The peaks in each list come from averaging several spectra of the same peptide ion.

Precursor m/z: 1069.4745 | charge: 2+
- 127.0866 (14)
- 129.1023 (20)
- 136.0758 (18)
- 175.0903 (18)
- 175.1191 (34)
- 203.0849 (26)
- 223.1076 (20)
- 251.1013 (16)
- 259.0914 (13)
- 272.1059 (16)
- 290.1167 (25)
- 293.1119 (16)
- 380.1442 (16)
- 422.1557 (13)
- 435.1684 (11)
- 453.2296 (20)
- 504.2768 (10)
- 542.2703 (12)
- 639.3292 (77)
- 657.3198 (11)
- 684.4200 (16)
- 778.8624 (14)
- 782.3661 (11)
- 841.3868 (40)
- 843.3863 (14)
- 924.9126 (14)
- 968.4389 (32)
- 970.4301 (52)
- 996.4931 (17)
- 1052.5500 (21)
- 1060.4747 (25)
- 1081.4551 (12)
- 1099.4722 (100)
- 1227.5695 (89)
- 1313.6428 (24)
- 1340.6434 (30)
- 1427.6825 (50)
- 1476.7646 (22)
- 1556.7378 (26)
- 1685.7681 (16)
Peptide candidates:
#1 AMSYEESLKEESDSVFMR (confidence 99%)
Modifications: none
Backbone bonds with an ion: 12 of 17
From protein: Uncharacterized protein YbeL (ybeL, P0AAT9)
Position in protein: 63-80
What each peak is:
- 127.0866 (14) <?>
- 129.1023 (20) <?>
- 136.0758 (18) <immonium Y>
- 175.0903 (18) <a2>
- 175.1191 (34) <y1>
- 203.0849 (26) <b2>
- 223.1076 (20) <int SY-CO>
- 251.1013 (16) <int SY>
- 259.0914 (13) <int EE>
- 272.1059 (16) <b3-H2O>
- 290.1167 (25) <b3>
- 293.1119 (16) <int YE>
- 380.1442 (16) <int SYE>
- 422.1557 (13) <int YEE>
- 435.1684 (11) <b4-H2O>
- 453.2296 (20) <y3>
- 504.2768 (10) <?>
- 542.2703 (12) <?>
- 639.3292 (77) <y5>
- 657.3198 (11) <?>
- 684.4200 (16) <?>
- 778.8624 (14) <y13^2>
- 782.3661 (11) <?>
- 841.3868 (40) <y7>
- 843.3863 (14) <?>
- 924.9126 (14) <y15^2>
- 968.4389 (32) <y16^2>
- 970.4301 (52) <y8>
- 996.4931 (17) <?>
- 1052.5500 (21) <?>
- 1060.4747 (25) <parent-H2O^2>
- 1081.4551 (12) <y9-H2O>
- 1099.4722 (100) <y9>
- 1227.5695 (89) <y10>
- 1313.6428 (24) <?>
- 1340.6434 (30) <y11>
- 1427.6825 (50) <y12>
- 1476.7646 (22) <?>
- 1556.7378 (26) <y13>
- 1685.7681 (16) <?>

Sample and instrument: The sample was prepared from Escherichia coli. The fragments were produced by HCD.